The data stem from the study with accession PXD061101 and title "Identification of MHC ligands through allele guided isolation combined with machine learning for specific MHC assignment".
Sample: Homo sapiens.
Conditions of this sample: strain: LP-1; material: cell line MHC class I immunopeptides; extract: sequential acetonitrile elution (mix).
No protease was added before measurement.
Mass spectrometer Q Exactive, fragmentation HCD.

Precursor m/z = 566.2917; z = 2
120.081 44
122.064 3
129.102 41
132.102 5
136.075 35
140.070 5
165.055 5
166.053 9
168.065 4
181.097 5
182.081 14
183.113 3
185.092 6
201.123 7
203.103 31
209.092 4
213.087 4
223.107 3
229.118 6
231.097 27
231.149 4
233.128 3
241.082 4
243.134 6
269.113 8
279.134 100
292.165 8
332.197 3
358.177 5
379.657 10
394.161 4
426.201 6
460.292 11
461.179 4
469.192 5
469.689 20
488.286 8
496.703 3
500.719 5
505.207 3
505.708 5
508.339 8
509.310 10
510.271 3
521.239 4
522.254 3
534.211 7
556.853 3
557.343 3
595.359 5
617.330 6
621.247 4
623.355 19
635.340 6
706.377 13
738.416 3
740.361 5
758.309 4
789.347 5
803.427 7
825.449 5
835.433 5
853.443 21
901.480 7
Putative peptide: TEYKIAFPY (99%)
PTMs: none | Chemical formula: C56H78N10O15 | Theoretical neutral mass: 1130.5648 Da | Mass error: +3.6 ppm | Matched intensity: 55% | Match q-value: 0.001 | Source protein: Pre-mRNA-processing-splicing factor 8 (PRPF8, Q6P2Q9) | Protein positions: 310-318 | Taxon: Homo sapiens | Measured neutral mass: 1130.569 Da | Residues whose order the peaks leave open: T1-E2
Peak assignments:
* 182.081 = y1 +Y
* 279.134 = y2 +P
* 426.201 = y3 +F
* 738.416 = y6 +KIA
* 901.480 = y7 +Y
* 231.097 = b2 +TE
* 394.161 = b3 +Y
* 522.254 = b4 +K
* 635.340 = b5 +I
* 706.377 = b6 +A
* 853.443 = b7 +F
* 213.087 = b2-H2O
* 617.330 = b5-H2O
* 835.433 = b7-H2O
* 203.103 = a2
* 825.449 = a7
* 292.165 = internal YK
* 332.197 = internal IAF
* 460.292 = internal KIAF
* 120.081 = F immonium
* 136.075 = Y immonium